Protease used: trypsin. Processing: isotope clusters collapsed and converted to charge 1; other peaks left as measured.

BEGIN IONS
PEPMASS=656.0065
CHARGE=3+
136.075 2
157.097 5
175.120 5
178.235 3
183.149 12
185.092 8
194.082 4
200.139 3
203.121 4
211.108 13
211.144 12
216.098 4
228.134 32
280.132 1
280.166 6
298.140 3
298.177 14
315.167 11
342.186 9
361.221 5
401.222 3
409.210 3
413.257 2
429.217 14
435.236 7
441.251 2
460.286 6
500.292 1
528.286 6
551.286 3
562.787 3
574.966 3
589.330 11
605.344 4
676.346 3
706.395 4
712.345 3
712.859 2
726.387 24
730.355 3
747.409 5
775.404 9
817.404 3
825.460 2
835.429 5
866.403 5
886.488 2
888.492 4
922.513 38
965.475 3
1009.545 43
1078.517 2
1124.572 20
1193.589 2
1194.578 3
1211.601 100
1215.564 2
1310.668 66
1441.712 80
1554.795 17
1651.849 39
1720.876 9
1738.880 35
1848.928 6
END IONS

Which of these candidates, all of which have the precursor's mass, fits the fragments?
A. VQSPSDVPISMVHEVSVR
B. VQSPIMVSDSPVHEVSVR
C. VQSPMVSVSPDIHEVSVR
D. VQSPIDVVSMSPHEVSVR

Option B: VQSPIMVSDSPVHEVSVR. How many b and y ions match? 11 for A, 18 for B, 10 for C and 11 for D.

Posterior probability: 99%
Annotated peaks: 175.120 -> y1; 361.221 -> y3; 460.286 -> y4; 589.330 -> y5; 726.387 -> y6; 825.460 -> y7; 922.513 -> y8; 1009.545 -> y9; 1124.572 -> y10; 562.787 -> y10 2+; 1211.601 -> y11; 1310.668 -> y12; 1441.712 -> y13; 1554.795 -> y14; 1651.849 -> y15; 551.286 -> y15 3+; 1738.880 -> y16; 228.134 -> b2; 315.167 -> b3; 1193.589 -> y11-H2O; 1194.578 -> y11-NH3; 1720.876 -> y16-H2O; 1848.928 -> y17-H2O; 211.108 -> b2-NH3; 298.140 -> b3-NH3; 200.139 -> a2; 157.097 -> internal SP-CO; 183.149 -> internal PI-CO; 185.092 -> internal SP; 211.144 -> internal PI; 216.098 -> internal QS; 280.166 -> internal SPI-H2O; 298.177 -> internal SPI; 342.186 -> internal PIM; 429.217 -> internal SPIM; 441.251 -> internal PIMV; 528.286 -> internal PIMVS